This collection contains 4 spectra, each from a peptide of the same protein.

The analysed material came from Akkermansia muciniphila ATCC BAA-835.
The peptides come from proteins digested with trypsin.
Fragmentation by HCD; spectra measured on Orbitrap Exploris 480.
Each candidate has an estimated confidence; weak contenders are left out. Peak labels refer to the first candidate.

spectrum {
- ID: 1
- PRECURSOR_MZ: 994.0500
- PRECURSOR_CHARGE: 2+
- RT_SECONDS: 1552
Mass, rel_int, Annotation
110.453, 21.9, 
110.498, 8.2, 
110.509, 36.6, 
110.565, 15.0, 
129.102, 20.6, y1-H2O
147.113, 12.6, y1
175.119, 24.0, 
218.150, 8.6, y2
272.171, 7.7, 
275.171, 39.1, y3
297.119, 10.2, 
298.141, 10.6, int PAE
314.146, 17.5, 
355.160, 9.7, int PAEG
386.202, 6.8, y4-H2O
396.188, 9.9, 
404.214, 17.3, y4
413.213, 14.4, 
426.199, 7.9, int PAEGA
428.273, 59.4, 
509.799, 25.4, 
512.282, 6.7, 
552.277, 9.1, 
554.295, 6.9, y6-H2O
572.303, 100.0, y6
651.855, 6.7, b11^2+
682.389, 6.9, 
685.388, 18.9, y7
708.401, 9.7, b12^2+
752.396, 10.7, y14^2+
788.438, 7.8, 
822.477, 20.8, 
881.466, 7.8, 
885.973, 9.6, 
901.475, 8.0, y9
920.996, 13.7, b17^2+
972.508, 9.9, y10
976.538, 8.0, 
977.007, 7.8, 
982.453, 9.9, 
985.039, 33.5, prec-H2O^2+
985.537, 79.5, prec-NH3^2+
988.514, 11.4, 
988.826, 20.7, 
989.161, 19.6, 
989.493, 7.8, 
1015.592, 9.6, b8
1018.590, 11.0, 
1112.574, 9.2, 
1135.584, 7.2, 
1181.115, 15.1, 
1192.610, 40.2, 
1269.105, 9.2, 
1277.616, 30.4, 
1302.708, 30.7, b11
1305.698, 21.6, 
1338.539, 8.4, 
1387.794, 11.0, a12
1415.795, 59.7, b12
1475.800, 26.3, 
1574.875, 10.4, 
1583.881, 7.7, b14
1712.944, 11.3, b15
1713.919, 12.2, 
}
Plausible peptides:
#1 LLKEFRVEASELPAEGAK [almost certain, 99%]

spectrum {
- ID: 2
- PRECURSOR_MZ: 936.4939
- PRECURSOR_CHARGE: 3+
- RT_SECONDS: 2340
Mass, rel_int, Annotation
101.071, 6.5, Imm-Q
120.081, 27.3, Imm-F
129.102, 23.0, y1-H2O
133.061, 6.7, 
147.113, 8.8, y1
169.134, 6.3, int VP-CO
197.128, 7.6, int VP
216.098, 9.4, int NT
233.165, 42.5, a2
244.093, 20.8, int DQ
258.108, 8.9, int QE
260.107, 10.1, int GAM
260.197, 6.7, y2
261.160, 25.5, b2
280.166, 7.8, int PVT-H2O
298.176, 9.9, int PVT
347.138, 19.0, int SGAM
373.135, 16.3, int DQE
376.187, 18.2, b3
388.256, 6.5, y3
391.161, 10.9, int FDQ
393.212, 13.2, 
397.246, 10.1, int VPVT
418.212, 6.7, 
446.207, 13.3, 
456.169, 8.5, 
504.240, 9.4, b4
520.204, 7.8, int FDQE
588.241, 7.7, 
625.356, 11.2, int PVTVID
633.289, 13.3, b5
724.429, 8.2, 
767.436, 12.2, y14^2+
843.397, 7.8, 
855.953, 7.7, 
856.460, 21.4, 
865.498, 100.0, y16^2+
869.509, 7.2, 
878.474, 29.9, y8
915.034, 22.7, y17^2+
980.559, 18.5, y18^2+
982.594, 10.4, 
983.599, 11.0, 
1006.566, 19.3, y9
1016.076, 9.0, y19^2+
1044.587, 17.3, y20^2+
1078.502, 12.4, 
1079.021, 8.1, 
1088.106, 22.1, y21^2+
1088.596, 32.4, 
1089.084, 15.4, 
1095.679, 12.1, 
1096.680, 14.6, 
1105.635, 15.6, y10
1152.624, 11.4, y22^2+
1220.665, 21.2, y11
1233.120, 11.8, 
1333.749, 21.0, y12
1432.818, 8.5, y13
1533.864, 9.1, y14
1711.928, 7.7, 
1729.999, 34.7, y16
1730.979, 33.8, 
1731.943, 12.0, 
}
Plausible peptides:
#1 LFDQESGAMVPVTVIDVKGNTFAQIK [almost certain, 99%]

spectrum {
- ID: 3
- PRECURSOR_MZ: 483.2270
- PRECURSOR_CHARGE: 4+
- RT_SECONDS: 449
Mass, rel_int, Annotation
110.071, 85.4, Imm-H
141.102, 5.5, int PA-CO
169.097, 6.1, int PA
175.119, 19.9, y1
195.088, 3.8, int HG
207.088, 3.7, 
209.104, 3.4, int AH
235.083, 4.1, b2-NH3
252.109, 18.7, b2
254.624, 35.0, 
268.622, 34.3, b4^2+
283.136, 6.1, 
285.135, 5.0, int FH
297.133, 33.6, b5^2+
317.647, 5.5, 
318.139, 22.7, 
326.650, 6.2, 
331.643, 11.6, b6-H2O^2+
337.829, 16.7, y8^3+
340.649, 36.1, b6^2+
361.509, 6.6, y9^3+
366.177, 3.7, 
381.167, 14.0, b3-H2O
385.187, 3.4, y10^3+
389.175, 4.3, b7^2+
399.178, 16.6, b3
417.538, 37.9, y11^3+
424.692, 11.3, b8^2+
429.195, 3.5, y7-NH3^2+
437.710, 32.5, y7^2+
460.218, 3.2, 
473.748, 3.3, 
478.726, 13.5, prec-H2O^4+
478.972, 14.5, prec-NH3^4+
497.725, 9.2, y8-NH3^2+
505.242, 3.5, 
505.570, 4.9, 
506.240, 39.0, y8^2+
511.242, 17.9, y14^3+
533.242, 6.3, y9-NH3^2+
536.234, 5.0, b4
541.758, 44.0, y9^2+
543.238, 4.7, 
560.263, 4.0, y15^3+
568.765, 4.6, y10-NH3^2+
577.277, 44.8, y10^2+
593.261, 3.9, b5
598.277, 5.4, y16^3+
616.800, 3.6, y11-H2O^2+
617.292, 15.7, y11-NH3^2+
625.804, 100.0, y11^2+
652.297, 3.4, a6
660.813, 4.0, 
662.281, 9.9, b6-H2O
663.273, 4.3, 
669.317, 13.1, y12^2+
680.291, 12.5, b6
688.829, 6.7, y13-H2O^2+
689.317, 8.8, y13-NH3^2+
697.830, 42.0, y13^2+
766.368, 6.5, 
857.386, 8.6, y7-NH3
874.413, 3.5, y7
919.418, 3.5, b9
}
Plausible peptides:
#1 HNFHGSPAAHGSMMHRR [almost certain, 99%]

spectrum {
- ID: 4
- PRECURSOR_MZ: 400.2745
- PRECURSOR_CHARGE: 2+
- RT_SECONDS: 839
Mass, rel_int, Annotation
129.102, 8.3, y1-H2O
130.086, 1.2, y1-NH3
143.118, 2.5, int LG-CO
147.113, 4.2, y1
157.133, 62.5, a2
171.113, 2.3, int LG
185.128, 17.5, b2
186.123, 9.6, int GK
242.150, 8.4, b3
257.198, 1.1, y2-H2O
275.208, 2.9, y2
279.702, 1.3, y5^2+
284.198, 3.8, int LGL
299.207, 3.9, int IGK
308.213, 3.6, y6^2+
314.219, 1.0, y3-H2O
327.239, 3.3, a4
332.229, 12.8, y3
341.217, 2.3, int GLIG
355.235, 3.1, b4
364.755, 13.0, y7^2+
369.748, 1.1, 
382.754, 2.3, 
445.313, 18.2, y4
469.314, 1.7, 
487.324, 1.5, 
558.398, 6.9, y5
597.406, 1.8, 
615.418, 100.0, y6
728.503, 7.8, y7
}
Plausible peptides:
#1 ALGLIGKK [almost certain, 99%]

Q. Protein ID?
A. Large ribosomal subunit protein uL3 (rplC, B2UMU0).

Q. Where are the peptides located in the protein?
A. ALGLIGKK (2-9), LFDQESGAMVPVTVIDVKGNTFAQIK (15-40), LLKEFRVEASELPAEGAK (80-97), HNFHGSPAAHGSMMHRR (128-144).

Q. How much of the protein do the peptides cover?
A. 69/211 residues (33%).